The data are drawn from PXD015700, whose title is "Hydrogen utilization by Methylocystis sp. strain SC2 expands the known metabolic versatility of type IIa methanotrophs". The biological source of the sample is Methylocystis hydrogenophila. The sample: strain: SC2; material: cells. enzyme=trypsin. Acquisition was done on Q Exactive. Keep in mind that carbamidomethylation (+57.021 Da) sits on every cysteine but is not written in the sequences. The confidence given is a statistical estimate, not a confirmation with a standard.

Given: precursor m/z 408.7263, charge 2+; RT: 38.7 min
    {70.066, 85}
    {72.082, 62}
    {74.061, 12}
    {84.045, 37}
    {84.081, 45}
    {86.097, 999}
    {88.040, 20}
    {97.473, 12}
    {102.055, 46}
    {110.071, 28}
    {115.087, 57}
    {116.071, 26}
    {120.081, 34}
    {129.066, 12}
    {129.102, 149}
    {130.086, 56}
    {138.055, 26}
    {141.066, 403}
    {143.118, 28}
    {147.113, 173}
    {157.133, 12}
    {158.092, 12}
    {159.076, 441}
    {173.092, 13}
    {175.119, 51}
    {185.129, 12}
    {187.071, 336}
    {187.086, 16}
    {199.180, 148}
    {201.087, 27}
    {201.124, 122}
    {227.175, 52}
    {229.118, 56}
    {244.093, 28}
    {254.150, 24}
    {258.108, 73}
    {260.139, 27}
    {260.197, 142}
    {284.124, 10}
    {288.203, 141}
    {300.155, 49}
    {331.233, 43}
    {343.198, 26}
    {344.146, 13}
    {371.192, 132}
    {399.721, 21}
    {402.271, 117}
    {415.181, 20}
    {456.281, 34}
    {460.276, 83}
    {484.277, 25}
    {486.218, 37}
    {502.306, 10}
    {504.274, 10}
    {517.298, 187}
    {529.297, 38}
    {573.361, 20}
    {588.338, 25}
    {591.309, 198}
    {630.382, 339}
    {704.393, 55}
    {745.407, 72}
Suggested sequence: ADLDAALK
Confidence: 99%
Runners-up: none in contention
Chemical formula: C35H61N9O13
Monoisotopic mass: 815.4389 Da
Matched intensity: 65%
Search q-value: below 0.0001
Precursor neutral mass: 815.438 Da
Order not shown by the fragments: none
Fragment matches: [(147.113, "y1"), (260.197, "y2"), (331.233, "y3"), (402.271, "y4"), (517.298, "y5"), (630.382, "y6"), (745.407, "y7"), (187.071, "b2"), (300.155, "b3"), (415.181, "b4"), (486.218, "b5"), (129.102, "y1-H2O"), (130.086, "y1-NH3"), (159.076, "a2"), (399.721, "precursor-H2O++"), (157.133, "int AL-CO"), (185.129, "int AL"), (201.124, "int DL-CO"), (229.118, "int DL"), (258.108, "int DAA"), (344.146, "int DLD"), (371.192, "int LDAA"), (84.081, "immonium K-NH3"), (86.097, "immonium L/I"), (88.040, "immonium D")]